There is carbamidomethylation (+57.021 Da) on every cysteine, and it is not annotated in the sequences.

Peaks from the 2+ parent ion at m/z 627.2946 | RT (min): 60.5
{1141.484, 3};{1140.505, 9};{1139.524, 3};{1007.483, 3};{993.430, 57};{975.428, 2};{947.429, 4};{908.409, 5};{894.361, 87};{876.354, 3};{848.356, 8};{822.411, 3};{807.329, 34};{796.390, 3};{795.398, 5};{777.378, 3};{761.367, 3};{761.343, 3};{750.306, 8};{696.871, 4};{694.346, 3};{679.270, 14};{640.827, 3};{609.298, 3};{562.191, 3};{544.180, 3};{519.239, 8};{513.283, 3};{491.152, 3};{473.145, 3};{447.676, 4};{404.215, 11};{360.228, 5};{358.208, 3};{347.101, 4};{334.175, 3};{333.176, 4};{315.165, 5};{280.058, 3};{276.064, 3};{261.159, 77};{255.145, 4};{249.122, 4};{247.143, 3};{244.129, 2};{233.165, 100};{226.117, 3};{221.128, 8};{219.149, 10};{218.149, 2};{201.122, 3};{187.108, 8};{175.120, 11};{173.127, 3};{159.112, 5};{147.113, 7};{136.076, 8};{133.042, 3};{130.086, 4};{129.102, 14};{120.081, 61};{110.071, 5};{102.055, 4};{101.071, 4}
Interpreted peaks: 120.081 (Imm-F), 129.102 (y1-H2O), 130.086 (y1-NH3), 133.042 (Imm-C(cam)), 147.113 (y1), 159.112 (internal VS-CO), 187.108 (internal VS), 201.122 (y2-NH3), 218.149 (y2), 219.149 (internal FV-CO), 226.117 (internal VSG-H2O), 233.165 (a2), 244.129 (internal VSG), 247.143 (internal FV), 261.159 (b2), 276.064 (internal CD), 315.165 (y3-H2O), 333.176 (y3), 334.175 (internal FVS), 347.101 (internal ACD), 360.228 (b3), 404.215 (y4), 519.239 (y5), 679.270 (y6), 750.306 (y7), 807.329 (y8), 876.354 (y9-H2O), 894.361 (y9), 975.428 (y10-H2O), 993.430 (y10), 1140.505 (y11)
Potential peptides: {"LFVSGACDAS(+27.99)AK": "90%"}
PTMs: formylation on S10; Theoretical neutral mass: 1252.5758 Da; Share of listed intensity explained: 80%; Bond coverage: 11 of 11; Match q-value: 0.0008; Taxon: Mus musculus

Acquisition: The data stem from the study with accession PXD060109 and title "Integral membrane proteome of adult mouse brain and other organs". Material from Mus musculus was analysed. The sample: genotype: wild type; material: forebrain; extract: integral membrane fraction (carbonate-extracted); time: adult. The peptides result from digestion with trypsin.